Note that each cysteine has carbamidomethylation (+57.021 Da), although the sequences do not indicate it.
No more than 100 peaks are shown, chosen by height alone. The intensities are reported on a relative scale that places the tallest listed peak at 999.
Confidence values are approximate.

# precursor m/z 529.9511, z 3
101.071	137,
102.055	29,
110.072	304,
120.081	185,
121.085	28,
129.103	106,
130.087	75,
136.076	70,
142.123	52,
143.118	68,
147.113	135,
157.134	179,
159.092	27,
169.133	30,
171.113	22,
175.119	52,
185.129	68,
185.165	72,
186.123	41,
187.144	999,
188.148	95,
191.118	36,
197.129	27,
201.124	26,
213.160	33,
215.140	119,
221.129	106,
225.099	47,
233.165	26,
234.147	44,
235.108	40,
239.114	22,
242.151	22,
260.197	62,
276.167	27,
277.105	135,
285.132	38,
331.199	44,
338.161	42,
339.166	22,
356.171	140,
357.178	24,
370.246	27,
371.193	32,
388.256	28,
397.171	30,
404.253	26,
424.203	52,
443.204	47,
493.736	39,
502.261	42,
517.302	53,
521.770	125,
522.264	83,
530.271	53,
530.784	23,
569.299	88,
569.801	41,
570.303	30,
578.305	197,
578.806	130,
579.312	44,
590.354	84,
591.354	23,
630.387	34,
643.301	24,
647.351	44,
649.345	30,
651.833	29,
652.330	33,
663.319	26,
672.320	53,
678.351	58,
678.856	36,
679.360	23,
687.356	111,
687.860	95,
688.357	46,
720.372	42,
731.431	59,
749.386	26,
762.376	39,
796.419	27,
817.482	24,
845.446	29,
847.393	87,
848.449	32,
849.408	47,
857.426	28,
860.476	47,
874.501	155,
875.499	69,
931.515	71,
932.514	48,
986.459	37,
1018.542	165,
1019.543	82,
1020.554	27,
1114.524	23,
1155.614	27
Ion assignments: [(101.071, "Imm-Q"), (102.055, "Imm-E"), (110.072, "Imm-H"), (120.081, "Imm-F"), (121.085, "Imm-F iso1"), (129.103, "y1-H2O"), (130.087, "y1-NH3"), (147.113, "y1"), (157.134, "int. IA-CO"), (185.129, "int. IA"), (187.144, "a2"), (188.148, "a2 iso1"), (197.129, "b2-H2O"), (215.140, "b2"), (225.099, "int. HS"), (242.151, "int. QI"), (260.197, "y2"), (356.171, "int. AFH"), (357.178, "int. AFH iso1"), (370.246, "y3-H2O"), (371.193, "int. LEQ"), (388.256, "y3"), (443.204, "int. AFHS"), (517.302, "y4"), (569.299, "y10-H2O++"), (569.801, "y10-H2O++ iso1"), (570.303, "y10-H2O++ iso2"), (578.305, "y10++"), (578.806, "y10++ iso1"), (579.312, "y10++ iso2"), (630.387, "y5"), (651.833, "y11++"), (652.330, "y11++ iso1"), (678.351, "y12-H2O++"), (678.856, "y12-H2O++ iso1"), (679.360, "y12-H2O++ iso2"), (687.356, "y12++"), (687.860, "y12++ iso1"), (688.357, "y12++ iso2"), (731.431, "y6"), (857.426, "b8"), (860.476, "y7"), (931.515, "y8"), (932.514, "y8 iso1"), (1018.542, "y9"), (1019.543, "y9 iso1"), (1020.554, "y9 iso2"), (1155.614, "y10")]
Top hit: TIAFHSAETLEQIK
Assignment confidence: 0.99
Monoisotopic mass: 1586.8304 Da; Matched intensity: 65%; From protein: Serine-threonine kinase receptor-associated protein (STRAP, Q5ZL33); Protein's organism: Gallus gallus

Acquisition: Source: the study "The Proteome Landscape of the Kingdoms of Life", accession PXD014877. Experimental condition: organism: Gallus gallus; fraction: high-pH fraction 7. Digestion protease: trypsin. Data were collected with HCD fragmentation on Q Exactive.